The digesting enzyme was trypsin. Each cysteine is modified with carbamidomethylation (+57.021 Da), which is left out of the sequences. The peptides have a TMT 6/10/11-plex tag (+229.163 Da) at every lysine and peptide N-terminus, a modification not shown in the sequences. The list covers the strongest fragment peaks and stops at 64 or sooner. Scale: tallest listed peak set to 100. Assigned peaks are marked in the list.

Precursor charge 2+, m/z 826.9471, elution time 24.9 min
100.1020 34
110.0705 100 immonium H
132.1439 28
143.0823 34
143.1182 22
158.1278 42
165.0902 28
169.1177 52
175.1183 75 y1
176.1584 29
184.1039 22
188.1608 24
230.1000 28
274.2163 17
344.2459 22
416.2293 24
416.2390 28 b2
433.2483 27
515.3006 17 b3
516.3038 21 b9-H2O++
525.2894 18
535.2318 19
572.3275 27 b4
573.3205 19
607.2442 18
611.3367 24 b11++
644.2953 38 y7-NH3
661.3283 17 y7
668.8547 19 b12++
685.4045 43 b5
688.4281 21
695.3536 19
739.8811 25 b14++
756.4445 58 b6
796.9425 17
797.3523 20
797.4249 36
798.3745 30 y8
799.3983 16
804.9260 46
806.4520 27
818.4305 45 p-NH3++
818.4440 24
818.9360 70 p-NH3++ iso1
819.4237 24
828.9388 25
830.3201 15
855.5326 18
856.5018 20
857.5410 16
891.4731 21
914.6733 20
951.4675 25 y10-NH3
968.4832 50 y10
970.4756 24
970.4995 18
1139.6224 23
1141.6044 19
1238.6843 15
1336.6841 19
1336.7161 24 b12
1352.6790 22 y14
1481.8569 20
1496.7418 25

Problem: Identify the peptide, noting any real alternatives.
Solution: ADVGIAVHGATDAAR
Reliability: 0.99

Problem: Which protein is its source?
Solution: Plasma membrane ATPase (HaLaN_20182, A0A699ZWQ4, Haematococcus lacustris), residues 564 to 578 (shared; other genes: 1).

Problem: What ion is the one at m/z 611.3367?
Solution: The identity of the m/z 611.3367 peak is b11++: the first 11 residues (ADVGIAVHGAT), charge 2+.

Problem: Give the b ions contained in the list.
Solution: b2, b3, b4, b5, b6, b11, b12 and b14.